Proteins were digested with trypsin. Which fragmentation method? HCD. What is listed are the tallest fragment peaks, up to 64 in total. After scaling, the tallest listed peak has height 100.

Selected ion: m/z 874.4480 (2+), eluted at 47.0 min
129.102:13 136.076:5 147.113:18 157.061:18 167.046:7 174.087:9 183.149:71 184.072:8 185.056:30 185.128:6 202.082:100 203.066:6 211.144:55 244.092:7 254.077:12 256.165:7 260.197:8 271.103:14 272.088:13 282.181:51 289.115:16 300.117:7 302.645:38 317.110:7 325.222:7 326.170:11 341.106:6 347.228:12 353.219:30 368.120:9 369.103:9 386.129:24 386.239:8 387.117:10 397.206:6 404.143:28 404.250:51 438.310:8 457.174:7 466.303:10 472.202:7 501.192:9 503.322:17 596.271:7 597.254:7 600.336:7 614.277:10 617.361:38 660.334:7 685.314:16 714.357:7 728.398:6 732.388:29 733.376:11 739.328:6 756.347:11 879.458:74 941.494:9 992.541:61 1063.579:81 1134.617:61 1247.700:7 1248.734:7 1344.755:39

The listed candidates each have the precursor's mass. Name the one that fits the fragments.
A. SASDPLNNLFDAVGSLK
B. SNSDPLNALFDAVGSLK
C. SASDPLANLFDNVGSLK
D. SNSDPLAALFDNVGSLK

SNSDPLAALFDNVGSLK, candidate D. b and y ions matched to peaks: 7 for A, 13 for B, 10 for C and 20 for D.

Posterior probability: 99%
Peak identities:
202.082,b2
1063.579,y10
879.458,y8
183.149,int PL-CO
992.541,y9
1134.617,y11
211.144,int PL
404.250,y4
282.181,int PLA
1344.755,y13
617.361,y6
185.056,b2-NH3
353.219,int PLAA
732.388,y7
404.143,b4
386.129,b4-H2O
147.113,y1
503.322,y5
685.314,b7
289.115,b3
271.103,b3-H2O
129.102,y1-H2O
272.088,b3-NH3
347.228,y3
326.170,int DPL
756.347,b8
614.277,b6
387.117,b4-NH3
466.303,int PLAAL
174.087,a2
501.192,b5
184.072,b2-H2O
260.197,y2
386.239,y4-H2O
597.254,b6-NH3
600.336,y6-NH3
596.271,b6-H2O
317.110,int NSD
300.117,int SDP
1247.700,y12
256.165,int LAA
185.128,int LA
739.328,b8-NH3
203.066,int SD
397.206,int DPLA